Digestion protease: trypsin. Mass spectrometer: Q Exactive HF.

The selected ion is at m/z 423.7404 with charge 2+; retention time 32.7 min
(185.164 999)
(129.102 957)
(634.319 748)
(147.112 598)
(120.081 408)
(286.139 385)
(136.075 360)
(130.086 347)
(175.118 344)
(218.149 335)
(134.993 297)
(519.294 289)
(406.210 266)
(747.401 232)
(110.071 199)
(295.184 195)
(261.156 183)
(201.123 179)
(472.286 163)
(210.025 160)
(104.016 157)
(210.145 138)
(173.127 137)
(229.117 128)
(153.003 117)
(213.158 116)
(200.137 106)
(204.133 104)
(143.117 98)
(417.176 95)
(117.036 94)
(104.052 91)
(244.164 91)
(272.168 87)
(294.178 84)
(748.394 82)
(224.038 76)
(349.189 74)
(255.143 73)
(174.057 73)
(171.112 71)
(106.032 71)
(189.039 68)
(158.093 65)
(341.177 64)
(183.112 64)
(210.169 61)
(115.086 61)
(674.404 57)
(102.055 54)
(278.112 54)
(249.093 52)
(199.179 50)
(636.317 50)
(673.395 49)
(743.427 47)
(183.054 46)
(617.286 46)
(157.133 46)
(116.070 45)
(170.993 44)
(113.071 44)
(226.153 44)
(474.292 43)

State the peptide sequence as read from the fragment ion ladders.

Precursor: m/z 423.7404; charge: 2+; neutral mass: 845.466 Da.

y ions read from the C-terminal end; the starting point is water plus a proton (19.018):
y1 147.112: +128.094 = K
y2 218.149: +71.037 = A
y3 349.189: +131.040 = M
y4 406.210: +57.021 = G
y5 519.294: +113.084 = L/I
y6 634.319: +115.025 = D
y7 747.401: +113.082 = L/I
Final y -> MH+: 99.07 = V

The matched peptide reads VIDLGMAK and has a calculated mass of 845.468 Da. Caveat: nothing in these steps tells L from I.

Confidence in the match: very strong
Assigned peaks:
  104.052 M immonium
  129.102 y1-H2O
  130.086 y1-NH3
  147.112 y1
  185.164 a2
  200.137 y2-H2O
  201.123 y2-NH3
  213.158 b2
  218.149 y2
  286.139 int DLG
  349.189 y3
  406.210 y4
  417.176 int DLGM
  519.294 y5
  634.319 y6
  747.401 y7